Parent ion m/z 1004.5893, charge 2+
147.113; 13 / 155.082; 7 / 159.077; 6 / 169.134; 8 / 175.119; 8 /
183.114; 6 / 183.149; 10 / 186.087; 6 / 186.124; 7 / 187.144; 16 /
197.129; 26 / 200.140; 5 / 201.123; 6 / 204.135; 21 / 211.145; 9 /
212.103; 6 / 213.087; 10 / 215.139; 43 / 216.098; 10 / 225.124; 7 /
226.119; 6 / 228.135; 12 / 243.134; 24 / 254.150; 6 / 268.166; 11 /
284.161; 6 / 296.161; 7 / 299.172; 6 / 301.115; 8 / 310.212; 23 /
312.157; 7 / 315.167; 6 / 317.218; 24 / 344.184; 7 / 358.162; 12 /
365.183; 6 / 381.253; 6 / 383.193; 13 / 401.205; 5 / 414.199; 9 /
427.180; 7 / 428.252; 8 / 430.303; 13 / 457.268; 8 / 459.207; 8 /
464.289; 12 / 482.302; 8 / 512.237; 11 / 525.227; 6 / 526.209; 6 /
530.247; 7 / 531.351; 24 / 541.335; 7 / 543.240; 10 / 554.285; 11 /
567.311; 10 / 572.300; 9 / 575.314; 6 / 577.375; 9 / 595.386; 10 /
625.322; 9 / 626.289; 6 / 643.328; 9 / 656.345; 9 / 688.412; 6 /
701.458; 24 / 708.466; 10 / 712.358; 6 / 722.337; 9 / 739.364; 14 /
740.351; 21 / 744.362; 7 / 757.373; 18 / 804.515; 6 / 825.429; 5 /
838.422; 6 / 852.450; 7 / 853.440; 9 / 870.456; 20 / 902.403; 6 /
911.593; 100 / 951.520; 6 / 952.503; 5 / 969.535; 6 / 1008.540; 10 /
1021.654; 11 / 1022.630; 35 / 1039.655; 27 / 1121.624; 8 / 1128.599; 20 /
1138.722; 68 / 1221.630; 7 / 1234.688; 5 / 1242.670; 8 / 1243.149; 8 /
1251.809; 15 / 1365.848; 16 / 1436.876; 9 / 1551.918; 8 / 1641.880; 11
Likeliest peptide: LTLEDANIVQPLGLTILGK
Match probability: 0.99
Modifications: none
Monoisotopic mass: 2007.1616 Da
Precursor mass error: +1.2 ppm
Observed mass: 2007.164 Da
Stretches of unproven order: L1-T2, L3-E4, P11-L12, G13-L14
Peak identities: 911.593: y9, 1138.722: y11, 215.139: b2, 1022.630: y10-NH3, 1039.655: y10, 197.129: b2-H2O, 243.134: internal-LE, 701.458: y7, 317.218: y3, 531.351: y5, 310.212: b3-H2O, 204.135: y2, 740.351: b7-NH3, 870.456: b8, 757.373: b7, 1365.848: y13, 187.144: a2, 1251.809: y12, 739.364: b7-H2O, 147.113: y1, 430.303: y4, 358.162: internal-LED, 228.135: internal-NI, 268.166: internal-PLG, 1021.654: y10-H2O, 554.285: b5-H2O, 183.149: internal-PL-CO, 595.386: internal-PLGLTI, 643.328: b6, 853.440: b8-NH3, 625.322: b6-H2O, 414.199: internal-DANI, 211.145: internal-PL, 1436.876: y14, 572.300: b5, 459.207: internal-TLED, 1551.918: y15, 301.115: internal-DAN, 457.268: b4, 852.450: b8-H2O, 344.184: internal-TLE, 225.124: internal-LE-H2O, 186.124: y2-H2O, 381.253: internal-PLGL, 186.087: internal-AN, 969.535: b9, 951.520: b9-H2O, 299.172: internal-ANI, 226.119: internal-QP, 952.503: b9-NH3, 200.140: internal-NI-CO

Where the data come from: Sample source (organism): Homo sapiens. Recorded for this sample: material: cell line; strain: OVCAR5. Proteolysis: trypsin. The method of fragmentation was HCD.